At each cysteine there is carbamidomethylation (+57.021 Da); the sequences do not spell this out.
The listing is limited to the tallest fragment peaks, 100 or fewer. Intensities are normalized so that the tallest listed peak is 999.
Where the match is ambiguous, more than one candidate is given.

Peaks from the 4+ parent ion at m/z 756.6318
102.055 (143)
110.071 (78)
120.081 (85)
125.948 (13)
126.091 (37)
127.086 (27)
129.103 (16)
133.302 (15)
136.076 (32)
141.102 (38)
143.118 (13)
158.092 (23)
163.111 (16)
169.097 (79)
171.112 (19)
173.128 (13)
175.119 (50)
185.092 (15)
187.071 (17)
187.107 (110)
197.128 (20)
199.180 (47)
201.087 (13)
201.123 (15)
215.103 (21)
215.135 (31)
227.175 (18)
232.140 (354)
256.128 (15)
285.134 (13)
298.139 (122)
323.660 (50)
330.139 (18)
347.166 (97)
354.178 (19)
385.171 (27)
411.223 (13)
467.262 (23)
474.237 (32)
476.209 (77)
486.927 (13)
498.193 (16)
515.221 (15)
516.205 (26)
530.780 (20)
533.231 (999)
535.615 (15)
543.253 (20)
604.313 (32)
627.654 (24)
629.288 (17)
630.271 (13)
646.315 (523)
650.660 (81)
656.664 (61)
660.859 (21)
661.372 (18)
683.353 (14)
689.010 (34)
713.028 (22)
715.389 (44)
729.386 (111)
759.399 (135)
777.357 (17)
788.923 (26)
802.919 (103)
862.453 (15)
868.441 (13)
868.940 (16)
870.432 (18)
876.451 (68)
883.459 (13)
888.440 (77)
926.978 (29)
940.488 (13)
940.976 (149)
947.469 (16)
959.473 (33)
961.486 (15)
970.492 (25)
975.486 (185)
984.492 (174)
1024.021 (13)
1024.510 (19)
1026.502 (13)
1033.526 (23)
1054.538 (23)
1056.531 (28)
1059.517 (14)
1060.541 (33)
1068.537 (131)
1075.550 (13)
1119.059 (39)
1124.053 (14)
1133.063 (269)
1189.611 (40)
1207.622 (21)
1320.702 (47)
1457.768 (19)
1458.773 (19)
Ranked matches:
1. DVGDRPHK[Acetyl]LFLHFFESPAEILGEDGR (0.99)
Modifications: acetylation on K8
Precursor mass error: +1.4 ppm
Intensity explained: 86%
Source protein: ferredoxin--NADP(+) reductase (SCO0681, Q9RK35)
Position in protein: 259-284
Neutral mass: 3022.498 Da
Stretches of unproven order: D1-V2, G3-R5, P6-H7
Annotated peaks: y(1) = 175.119, y(2) = 232.140, y(3) = 347.166, y(4) = 476.209, y(5) = 533.231, y(6) = 646.315, y(6)^2+ = 323.660, y(7) = 759.399, y(8) = 888.440, y(9) = 959.473, y(10) = 1056.531, b(2) = 215.103, b(5) = 543.253, b(7) = 777.357, b(8) = 947.469, b(8)^2+ = 474.237, b(9)^2+ = 530.780, b(10) = 1207.622, b(10)^2+ = 604.313, b(11) = 1320.702, b(11)^2+ = 660.859, b(12) = 1457.768, b(12)^2+ = 729.386, b(13)^2+ = 802.919, b(13)^3+ = 535.615, b(14)^2+ = 876.451, b(15)^2+ = 940.976, b(15)^3+ = 627.654, b(16)^2+ = 984.492, b(16)^3+ = 656.664, b(17)^3+ = 689.010, b(18)^2+ = 1068.537, b(19)^2+ = 1133.063, y(1)-NH3 = 158.092, y(3)-NH3 = 330.139, y(5)-H2O = 515.221, y(5)-NH3 = 516.205, y(6)-NH3 = 629.288, y(8)-H2O = 870.432, b(16)-H2O^2+ = 975.486, b(17)-H2O^2+ = 1024.021, b(17)-NH3^2+ = 1024.510, b(19)-H2O^2+ = 1124.053, a(2) = 187.107, int. PA-CO = 141.102, int. PA = 169.097, int. LG = 171.112, int. SP = 185.092, int. GE = 187.071, int. IL-CO = 199.180, int. AE = 201.087, int. IL = 227.175, int. SPA = 256.128, int. HF = 285.134, int. PAE = 298.139, int. ESPA = 385.171, int. PAEI = 411.223, imm. E = 102.055, imm. H = 110.071, imm. F = 120.081, imm. K(ac)-NH3 = 126.091, imm. K(ac) = 143.118, b(12) 13C = 1458.773

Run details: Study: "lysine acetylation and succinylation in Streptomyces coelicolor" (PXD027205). Organism: Streptomyces coelicolor. The study maps lysine acetylation and succinylation in Streptomyces coelicolor and tests how deleting the sirtuin-type deacylases CobB1 and CobB2 changes them. Wild type was profiled for the acetylome, and wild type, ∆SccobB1 and ∆SccobB2 were quantified in three biological replicates after antibody enrichment of acetylated or succinylated peptides. Sample conditions: strain: M145; material: mycelium cells; medium: TSB with 50 mM glucose; time: log phase, 2 days. Digestion: trypsin. Spectra were recorded on Q Exactive HF-X using HCD fragmentation.